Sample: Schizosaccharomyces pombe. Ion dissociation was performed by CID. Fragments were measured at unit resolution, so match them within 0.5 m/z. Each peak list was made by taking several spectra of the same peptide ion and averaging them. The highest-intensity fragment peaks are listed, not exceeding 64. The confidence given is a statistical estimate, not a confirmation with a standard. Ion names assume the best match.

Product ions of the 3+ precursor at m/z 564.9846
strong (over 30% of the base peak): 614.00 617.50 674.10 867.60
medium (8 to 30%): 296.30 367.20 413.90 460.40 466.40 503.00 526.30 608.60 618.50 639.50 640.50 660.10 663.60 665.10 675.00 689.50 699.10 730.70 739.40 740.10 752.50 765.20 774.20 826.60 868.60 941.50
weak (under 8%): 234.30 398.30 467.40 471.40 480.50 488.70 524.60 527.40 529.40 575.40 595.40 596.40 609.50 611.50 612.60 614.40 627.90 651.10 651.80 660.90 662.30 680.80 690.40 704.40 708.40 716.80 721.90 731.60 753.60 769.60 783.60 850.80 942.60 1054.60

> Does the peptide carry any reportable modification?
No, nothing to report.

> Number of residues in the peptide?
Length: 14 residues.

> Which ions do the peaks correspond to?
* 234.30 = y2
* 398.30 = b3
* 413.90 = y7++
* 460.40 = y4
* 471.40 = y8++
* 503.00 = b8++
* 526.30 = b4
* 527.40 = b4 M+1
* 575.40 = y5
* 608.60 = b10-H2O++
* 611.50 = a5
* 617.50 = b10++
* 639.50 = b5
* 640.50 = b5 M+1
* 665.10 = b11-H2O++
* 674.10 = b11++
* 689.50 = y6
* 690.40 = y6 M+1
* 730.70 = b12++
* 752.50 = b6
* 753.60 = b6 M+1
* 765.20 = b13-H2O++
* 774.20 = b13++
* 826.60 = y7
* 867.60 = b7
* 868.60 = b7 M+1
* 941.50 = y8
* 942.60 = y8 M+1
* 1054.60 = y9

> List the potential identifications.
- RLQQLLDHNDLLSK [99%]

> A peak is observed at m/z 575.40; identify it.
Identity of m/z 575.40: y5 - the last 5 residues (DLLSK), charge 1+.

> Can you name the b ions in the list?
b3, b4, b5, b6, b7, b8, b10, b11, b12 and b13.

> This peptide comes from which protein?
Switch-activating protein 1 (sap1, P40847), residues 197 to 210.